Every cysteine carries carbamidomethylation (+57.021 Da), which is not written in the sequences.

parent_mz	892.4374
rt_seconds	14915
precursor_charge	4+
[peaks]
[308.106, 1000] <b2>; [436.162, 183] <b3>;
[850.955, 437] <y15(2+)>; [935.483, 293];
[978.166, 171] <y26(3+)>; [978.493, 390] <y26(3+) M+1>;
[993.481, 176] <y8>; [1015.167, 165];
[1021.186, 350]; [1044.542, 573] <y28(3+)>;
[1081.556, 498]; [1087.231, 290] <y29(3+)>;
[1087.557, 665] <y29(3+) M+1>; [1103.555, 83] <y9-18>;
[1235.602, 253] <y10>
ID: FCQAQEGNEAVKEFVEPLAAINKEWGELTMK
Confidence in the match: 0.30
Other possibilities: FCQAQEGNEAVKEFVEPLAALNKEWGELTMK 0.30
Leucine and isoleucine cannot be told apart here.
Neutral mass: 3565.720 Da

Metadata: Organism(s): Pseudomonas putida KT2440. Sample conditions: strain: PaW85 (KT2440 isogenic); material: whole cells; genotype: truA deletion; medium: M9 glucose + casamino acids; time: mid-log phase. The digesting enzyme was trypsin. MS used: LTQ Orbitrap XL.